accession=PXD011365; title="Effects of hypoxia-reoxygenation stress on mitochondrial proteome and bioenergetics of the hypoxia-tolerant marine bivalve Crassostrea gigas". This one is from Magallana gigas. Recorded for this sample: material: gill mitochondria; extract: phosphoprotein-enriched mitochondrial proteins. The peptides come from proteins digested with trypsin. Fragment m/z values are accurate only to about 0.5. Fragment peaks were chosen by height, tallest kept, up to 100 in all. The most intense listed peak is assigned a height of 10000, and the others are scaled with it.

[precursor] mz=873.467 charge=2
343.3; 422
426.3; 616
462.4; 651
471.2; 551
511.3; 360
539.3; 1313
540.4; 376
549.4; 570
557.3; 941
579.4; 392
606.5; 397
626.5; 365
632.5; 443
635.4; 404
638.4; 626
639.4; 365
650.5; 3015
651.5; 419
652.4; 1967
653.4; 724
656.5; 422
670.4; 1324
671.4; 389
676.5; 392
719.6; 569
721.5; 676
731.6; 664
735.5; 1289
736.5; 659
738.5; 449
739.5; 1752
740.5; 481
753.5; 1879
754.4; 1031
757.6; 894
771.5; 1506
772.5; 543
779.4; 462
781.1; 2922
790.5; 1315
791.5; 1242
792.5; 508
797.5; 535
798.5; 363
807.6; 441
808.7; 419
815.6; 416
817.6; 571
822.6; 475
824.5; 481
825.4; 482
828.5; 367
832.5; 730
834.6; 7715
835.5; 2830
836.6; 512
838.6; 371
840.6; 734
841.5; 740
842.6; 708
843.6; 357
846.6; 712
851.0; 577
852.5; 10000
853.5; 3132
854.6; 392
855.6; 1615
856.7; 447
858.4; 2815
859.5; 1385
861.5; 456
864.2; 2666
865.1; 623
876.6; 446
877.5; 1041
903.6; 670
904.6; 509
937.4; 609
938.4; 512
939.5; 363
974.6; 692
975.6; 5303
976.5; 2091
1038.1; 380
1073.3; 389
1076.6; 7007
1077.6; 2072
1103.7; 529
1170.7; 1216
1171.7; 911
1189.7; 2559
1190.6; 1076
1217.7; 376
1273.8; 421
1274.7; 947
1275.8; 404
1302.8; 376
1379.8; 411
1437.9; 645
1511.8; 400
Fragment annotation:
462.4: y4
549.4: y5
650.5: y6
779.4: y7
975.6: y9
1076.6: y10
1189.7: y11
1302.8: y12
557.3: b5
670.4: b6
771.5: b7
632.5: y6-H2O
858.4: y8-H2O
757.6: y14-H2O²⁺
426.3: b4-H2O
539.3: b5-H2O
652.4: b6-H2O
753.5: b7-H2O
852.5: b8-H2O
651.5: y6 13C
671.4: b6 13C
772.5: b7 13C
853.5: b8-H2O 13C
976.5: y9 13C
1077.6: y10 13C
1190.6: y11 13C
Interpretation: TINDLLTVPETSSLSR [almost certain]
PTMs: none
Chemical formula: C74H128N20O28
Theoretical neutral mass: 1744.9207 Da
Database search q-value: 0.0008
Precursor neutral mass: 1744.919 Da